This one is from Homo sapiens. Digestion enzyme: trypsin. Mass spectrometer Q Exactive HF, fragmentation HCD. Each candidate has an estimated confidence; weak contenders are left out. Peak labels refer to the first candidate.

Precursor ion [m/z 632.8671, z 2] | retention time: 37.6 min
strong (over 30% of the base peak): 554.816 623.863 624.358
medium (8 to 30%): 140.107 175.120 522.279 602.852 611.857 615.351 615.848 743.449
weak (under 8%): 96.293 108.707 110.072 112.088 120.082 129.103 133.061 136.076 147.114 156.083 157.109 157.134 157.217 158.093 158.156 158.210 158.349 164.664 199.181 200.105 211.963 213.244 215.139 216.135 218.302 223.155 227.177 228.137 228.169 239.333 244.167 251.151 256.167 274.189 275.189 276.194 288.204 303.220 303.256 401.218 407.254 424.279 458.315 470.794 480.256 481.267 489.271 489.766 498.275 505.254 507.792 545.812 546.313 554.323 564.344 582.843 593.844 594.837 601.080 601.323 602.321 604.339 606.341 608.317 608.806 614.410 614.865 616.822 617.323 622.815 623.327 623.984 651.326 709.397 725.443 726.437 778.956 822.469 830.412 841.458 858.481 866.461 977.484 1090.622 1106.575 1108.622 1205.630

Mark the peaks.
175.120	y1 +R
288.204	y2 +L
614.410	y5 +GLR
743.449	y6 +E
858.481	y7 +D
507.792	y8 2+ +R
564.344	y9 2+ +L
251.151	b2 +HL
407.254	b3 +R
522.279	b4 +D
651.326	b5 +E
489.271	b8 2+ +GLR
1090.622	b9 +L
545.812	b9 2+
157.109	y1-H2O
158.093	y1-NH3
725.443	y6-H2O
726.437	y6-NH3
841.458	y7-NH3
505.254	b4-NH3
480.256	b8-H2O 2+
223.155	a2
623.327	a5
623.863	p-H2O 2+
624.358	p-NH3 2+
110.072	immonium H
112.088	immonium R-NH3
546.313	b9 2+ isotope

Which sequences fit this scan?
HLRDEGLRLR
Confidence in the match: 0.98

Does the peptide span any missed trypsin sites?
The sequence shows 2: after R3 and R8.

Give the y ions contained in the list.
y1, y2, y5, y6, y7, y8 and y9.

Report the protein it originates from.
Vesicle-associated membrane protein-associated protein A (VAPA, Q9P0L0), residues 195 to 204.